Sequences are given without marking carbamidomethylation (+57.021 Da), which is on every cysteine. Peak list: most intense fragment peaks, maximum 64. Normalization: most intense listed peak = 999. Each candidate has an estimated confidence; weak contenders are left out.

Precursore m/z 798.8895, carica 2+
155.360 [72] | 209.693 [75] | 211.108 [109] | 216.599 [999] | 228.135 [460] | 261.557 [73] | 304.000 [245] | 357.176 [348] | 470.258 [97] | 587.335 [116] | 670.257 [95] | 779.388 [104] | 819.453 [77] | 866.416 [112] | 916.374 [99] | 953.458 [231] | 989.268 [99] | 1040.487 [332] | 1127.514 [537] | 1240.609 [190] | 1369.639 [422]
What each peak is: 211.108 (b2-NH3), 228.135 (b2), 357.176 (b3), 470.258 (b4), 779.388 (y7), 866.416 (y8), 953.458 (y9), 1040.487 (y10), 1127.514 (y11), 1240.609 (y12), 1369.639 (y13)
Suggested sequence: VQELSSSSSSTELSR
Assignment confidence: secure, 99%
Alternative assignments: none
Modified residues: none; Theoretical neutral mass: 1595.7639 Da; Mass error: +0.4 ppm; Bonds covered: 7 of 14; Order not fixed by the main ion series: V1-Q2, S9-R15

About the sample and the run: The origin of the sample is Danio rerio. Sample details: material: photoreceptor outer segments (retina); genotype: wild type sibling; time: adult, 5 months; extract: sucrose gradient enriched outer segments. Protease used: trypsin. Instrument = Q Exactive HF; fragmentation = HCD.